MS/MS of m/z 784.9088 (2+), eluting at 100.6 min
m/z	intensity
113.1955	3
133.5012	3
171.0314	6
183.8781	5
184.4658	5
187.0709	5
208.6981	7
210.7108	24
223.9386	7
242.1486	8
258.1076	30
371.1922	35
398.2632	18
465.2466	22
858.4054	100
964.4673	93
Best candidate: (fo)-SAALQVLHDVIC(cam)SK
Probability: 0.35
Precursor neutral mass: 1567.803 Da
Peak identities:
187.0709: b2
242.1486: int. LQ
258.1076: b3
371.1922: b4
465.2466: int. VLHD
858.4054: y7

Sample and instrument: Species: Chlamydomonas reinhardtii. Experimental condition: material: cells, membrane-enriched pellet; treatment: UV-B; time: 16 h; medium: High Salt Medium. Enzyme: trypsin. Instrument of acquisition: Q Exactive HF.